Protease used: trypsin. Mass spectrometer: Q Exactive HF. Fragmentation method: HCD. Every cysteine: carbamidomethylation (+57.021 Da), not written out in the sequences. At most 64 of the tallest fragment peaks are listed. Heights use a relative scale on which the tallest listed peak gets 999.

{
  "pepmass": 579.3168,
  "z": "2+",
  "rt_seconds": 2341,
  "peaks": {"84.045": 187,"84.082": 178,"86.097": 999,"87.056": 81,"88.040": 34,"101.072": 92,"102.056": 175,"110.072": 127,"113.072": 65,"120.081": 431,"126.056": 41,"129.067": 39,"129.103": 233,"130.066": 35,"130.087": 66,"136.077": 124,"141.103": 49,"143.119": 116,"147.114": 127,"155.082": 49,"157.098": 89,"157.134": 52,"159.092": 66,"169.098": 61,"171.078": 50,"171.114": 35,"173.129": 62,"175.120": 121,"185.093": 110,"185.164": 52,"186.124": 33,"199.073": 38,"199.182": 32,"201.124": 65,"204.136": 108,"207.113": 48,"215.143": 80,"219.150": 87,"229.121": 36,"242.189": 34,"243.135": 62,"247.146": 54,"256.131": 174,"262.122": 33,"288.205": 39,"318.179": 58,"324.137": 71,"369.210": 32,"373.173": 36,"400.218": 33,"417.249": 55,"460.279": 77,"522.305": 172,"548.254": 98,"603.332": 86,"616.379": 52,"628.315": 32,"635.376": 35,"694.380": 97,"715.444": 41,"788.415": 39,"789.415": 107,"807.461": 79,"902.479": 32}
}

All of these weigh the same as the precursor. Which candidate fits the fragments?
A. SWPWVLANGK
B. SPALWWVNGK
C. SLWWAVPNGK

B fits best. Count of matched b and y ions: 3 for A, 8 for B and 4 for C.

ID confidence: 0.99
Interpreted peaks: imm K-NH3 84.082; imm L/I 86.097; imm N 87.056; y(1)-H2O 129.103; y(1)-NH3 130.087; y(1) 147.114; a(2) 157.098; imm W 159.092; b(2) 185.093; y(2)-H2O 186.124; y(2) 204.136; b(3) 256.131; y(3) 318.179; y(4)-NH3 400.218; y(4) 417.249; y(5) 603.332; y(6) 789.415